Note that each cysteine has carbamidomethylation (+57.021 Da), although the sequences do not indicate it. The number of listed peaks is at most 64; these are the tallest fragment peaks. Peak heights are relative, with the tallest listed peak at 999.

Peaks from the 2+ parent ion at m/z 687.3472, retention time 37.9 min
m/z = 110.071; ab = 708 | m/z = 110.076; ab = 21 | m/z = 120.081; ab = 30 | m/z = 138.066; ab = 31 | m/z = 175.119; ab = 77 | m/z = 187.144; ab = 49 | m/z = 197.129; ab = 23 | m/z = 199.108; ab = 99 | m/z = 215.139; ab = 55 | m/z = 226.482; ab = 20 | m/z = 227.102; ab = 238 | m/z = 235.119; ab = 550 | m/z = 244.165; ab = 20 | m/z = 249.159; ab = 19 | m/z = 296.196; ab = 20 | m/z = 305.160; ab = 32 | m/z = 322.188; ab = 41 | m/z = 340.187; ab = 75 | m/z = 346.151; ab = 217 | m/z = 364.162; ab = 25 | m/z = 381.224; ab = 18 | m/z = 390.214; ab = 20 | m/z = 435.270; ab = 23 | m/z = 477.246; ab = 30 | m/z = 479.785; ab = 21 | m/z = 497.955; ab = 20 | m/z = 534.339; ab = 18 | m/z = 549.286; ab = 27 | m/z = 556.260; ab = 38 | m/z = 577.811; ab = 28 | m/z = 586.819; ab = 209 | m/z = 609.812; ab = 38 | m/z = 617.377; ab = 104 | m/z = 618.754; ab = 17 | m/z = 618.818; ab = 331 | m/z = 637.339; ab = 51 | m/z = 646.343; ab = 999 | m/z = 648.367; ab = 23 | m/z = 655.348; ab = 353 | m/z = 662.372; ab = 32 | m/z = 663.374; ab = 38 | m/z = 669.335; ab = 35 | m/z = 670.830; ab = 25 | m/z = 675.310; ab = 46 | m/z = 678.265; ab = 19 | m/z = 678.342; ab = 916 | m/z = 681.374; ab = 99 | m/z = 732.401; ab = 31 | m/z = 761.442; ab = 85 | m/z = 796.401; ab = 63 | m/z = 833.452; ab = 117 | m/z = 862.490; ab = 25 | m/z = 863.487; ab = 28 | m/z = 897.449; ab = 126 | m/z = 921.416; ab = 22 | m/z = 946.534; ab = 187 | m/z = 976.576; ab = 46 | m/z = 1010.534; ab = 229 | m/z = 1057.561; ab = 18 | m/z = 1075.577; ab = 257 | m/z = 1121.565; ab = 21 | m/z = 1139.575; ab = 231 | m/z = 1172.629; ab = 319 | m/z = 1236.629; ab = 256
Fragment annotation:
y1: 175.119
y2: 322.188
y3: 435.270
y4: 534.339
y5: 681.374
y6: 796.401
y7: 897.449
y8: 1010.534
y9: 1139.575
y10: 1236.629
y10^2: 618.818
b2: 235.119
b3: 364.162
b4: 477.246
y2-17: 305.160
y5-64: 617.377
y6-64: 732.401
y7-64: 833.452
y8-64: 946.534
y9-64: 1075.577
y9-18: 1121.565
y10-64: 1172.629
y10-64^2: 586.819
y10-18^2: 609.812
b3-18: 346.151
b6-18: 675.310
b8-18: 921.416
prec-64^2: 655.348
prec-18^2: 678.342
int LT-28: 187.144
int LT-18: 197.129
int PE-28: 199.108
int LT: 215.139
int PE: 227.102
int PEL: 340.187
int PELTD: 556.260
imm. H: 110.071
imm. F: 120.081
Rank 1: HPELTDM[+15.9949]VIFR, probability 99%
Chemical formula: C61H96N16O18S
Error: -0.8 ppm
Bond coverage: 10 of 10
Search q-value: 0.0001
Order not shown by the fragments: none

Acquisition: Digestion was done with trypsin. Acquisition details: instrument Orbitrap Exploris 480, fragmentation HCD.